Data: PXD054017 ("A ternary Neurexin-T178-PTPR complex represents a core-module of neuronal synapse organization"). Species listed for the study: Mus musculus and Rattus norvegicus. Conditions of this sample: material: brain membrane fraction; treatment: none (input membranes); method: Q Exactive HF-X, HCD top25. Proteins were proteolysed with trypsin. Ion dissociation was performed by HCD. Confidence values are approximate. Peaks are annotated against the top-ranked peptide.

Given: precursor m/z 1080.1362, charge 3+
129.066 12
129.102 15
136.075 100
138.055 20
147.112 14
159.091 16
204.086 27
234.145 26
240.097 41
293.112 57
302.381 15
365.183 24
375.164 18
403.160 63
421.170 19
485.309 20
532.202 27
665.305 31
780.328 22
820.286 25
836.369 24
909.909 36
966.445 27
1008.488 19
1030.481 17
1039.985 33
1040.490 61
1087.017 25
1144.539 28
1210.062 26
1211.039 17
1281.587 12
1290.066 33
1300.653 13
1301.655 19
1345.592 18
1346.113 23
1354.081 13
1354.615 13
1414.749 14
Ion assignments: 147.112 (y1), 234.145 (y2), 365.183 (y3), 665.305 (y5), 780.328 (y6), 836.369 (y13(2+)), 909.909 (y14(2+)), 966.445 (y15(2+)), 1030.481 (y16(2+)), 1087.017 (y17(2+)), 1144.539 (y18(2+)), 1210.062 (y19(2+)), 1290.066 (y20(2+)), 1354.081 (y21(2+)), 240.097 (b2), 403.160 (b3), 532.202 (b4), 820.286 (b6), 129.102 (y1-18), 1345.592 (y21-17(2+)), 375.164 (a3), 293.112 (internal YE), 421.170 (internal QYE), 136.075 (imm Y), 159.091 (imm W), 1346.113 (y21-17(2+) 13C)
Proposed peptide: [Gln->pyro-Glu]-QQYEQC[Carbamidomethyl]MDLQLFYRDTEQVDNWMSK
Est. probability: 99%
Formula: C140H204N36O47S3 | Calculated monoisotopic mass: 3237.3842 Da | Matched intensity: 72% | Residues whose order the peaks leave open: Q1-Q2, Y13-V19, N21-W22